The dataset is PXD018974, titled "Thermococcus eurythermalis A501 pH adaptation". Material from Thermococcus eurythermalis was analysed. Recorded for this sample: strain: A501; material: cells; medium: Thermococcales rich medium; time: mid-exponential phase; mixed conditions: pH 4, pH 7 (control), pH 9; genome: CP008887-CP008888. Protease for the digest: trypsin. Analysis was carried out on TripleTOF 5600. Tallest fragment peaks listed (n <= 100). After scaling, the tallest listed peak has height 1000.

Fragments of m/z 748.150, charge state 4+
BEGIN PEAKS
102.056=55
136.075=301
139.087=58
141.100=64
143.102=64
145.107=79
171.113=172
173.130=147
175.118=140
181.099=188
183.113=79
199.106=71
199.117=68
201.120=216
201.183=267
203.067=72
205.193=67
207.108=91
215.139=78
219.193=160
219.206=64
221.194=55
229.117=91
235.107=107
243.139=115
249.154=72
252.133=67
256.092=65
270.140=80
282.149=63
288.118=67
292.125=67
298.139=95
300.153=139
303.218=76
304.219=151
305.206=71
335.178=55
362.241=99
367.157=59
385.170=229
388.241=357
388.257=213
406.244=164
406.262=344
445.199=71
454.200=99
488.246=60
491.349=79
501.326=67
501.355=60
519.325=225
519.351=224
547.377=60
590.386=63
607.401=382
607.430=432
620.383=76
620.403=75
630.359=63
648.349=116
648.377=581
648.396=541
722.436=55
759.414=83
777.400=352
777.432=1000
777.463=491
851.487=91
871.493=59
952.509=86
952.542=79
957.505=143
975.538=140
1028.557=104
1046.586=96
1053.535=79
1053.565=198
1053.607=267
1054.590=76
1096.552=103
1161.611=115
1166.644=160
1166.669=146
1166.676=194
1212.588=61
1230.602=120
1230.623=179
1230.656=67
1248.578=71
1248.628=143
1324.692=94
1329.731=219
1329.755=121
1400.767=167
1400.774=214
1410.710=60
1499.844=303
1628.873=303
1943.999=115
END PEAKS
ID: (itraq8)-TLEEPTADSIEVAYITTEDK(itraq8)R
Assignment confidence: very high
Other possibilities: none in contention
Modifications: an iTRAQ 8-plex tag on the N-terminus and an iTRAQ 8-plex tag on K20; Calculated monoisotopic mass: 2988.5753 Da; Source protein: Proteasome subunit alpha (psmA, A0A097QTA1); Protein positions: 201-221; Protein's organism: Thermococcus eurythermalis; Precursor neutral mass: 2988.571 Da
Explained peaks:
175.118 → y_1+
607.430 → y_2+
304.219 → y_2++
722.436 → y_3+
851.487 → y_4+
952.542 → y_5+
1053.565 → y_6+
1166.669 → y_7+
1329.731 → y_8+
1400.767 → y_9+
1499.844 → y_10+
1628.873 → y_11+
871.493 → y_12++
1943.999 → y_14+
406.262 → b_1+
519.351 → b_2+
648.396 → b_3+
777.432 → b_4+
975.538 → b_6+
1046.586 → b_7+
1161.611 → b_8+
1248.628 → b_9+
590.386 → y_2-NH3+
501.326 → b_2-H2O+
630.359 → b_3-H2O+
759.414 → b_4-H2O+
957.505 → b_6-H2O+
1028.557 → b_7-H2O+
1230.623 → b_9-H2O+
491.349 → a_2+
620.383 → a_3+
171.113 → int(VA)
173.130 → int(SI-CO)
181.099 → int(PT-H2O)
183.113 → int(SI-H2O)
199.106 → int(PT)
201.120 → int(SI)
203.067 → int(DS)
215.139 → int(IT)
229.117 → int(EV)
235.107 → int(AY)
243.139 → int(LE)
282.149 → int(EVA-H2O)
288.118 → int(TAD)
300.153 → int(EVA)
385.170 → int(PTAD)
445.199 → int(DSIE)
102.056 → imm E
136.075 → imm Y